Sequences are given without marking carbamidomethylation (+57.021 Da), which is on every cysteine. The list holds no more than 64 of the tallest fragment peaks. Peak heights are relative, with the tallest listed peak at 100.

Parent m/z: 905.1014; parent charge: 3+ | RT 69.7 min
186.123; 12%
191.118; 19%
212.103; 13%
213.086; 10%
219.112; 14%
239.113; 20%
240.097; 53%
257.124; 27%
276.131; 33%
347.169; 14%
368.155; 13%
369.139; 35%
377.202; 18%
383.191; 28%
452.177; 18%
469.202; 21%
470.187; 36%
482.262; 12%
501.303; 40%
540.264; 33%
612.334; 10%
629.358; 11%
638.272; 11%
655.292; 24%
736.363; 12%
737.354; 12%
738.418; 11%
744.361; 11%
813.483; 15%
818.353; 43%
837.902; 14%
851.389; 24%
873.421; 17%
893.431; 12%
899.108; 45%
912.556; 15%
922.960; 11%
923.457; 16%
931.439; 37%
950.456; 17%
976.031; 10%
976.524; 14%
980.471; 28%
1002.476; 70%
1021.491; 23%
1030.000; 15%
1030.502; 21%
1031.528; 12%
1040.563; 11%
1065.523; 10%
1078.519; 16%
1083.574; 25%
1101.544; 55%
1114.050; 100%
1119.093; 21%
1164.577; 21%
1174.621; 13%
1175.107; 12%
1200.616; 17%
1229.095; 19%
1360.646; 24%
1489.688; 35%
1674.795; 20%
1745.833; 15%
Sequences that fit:
  QQETPAVDVAGKECVVALYDYTEK: 99%
Modifications: only the fixed ones
Monoisotopic mass: 2712.2953 Da
Error: -4.7 ppm
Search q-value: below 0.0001
Precursor neutral mass: 2712.282 Da
Stretches of unproven order: A6-V7, G11-K12, T22-K24
Fragment assignments: 377.202 = y3; 540.264 = y4; 818.353 = y6; 931.439 = y7; 1002.476 = y8; 1101.544 = y9; 1200.616 = y10; 1360.646 = y11; 1489.688 = y12; 1674.795 = y14; 837.902 = y14^2+; 1745.833 = y15; 873.421 = y15^2+; 922.960 = y16^2+; 980.471 = y17^2+; 1065.523 = y19^2+; 1114.050 = y20^2+; 1164.577 = y21^2+; 1229.095 = y22^2+; 257.124 = b2; 1030.000 = b19^2+; 239.113 = b2-H2O; 240.097 = b2-NH3; 368.155 = b3-H2O; 369.139 = b3-NH3; 469.202 = b4-H2O; 470.187 = b4-NH3; 638.272 = b6-NH3; 736.363 = b7-H2O; 737.354 = b7-NH3; 851.389 = b8-H2O; 950.456 = b9-H2O; 1021.491 = b10-H2O; 1078.519 = b11-H2O; 899.108 = precursor-H2O^3+; 186.123 = int. GK; 383.191 = int. PAVD; 482.262 = int. PAVDV; 923.457 = y16^2+ 13C; 1030.502 = b19^2+ 13C

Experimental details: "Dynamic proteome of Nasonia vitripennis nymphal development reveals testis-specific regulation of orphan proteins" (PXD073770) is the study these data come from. Sample species: Nasonia vitripennis. Enzyme: trypsin. For these measurements the instrument was Q Exactive HF.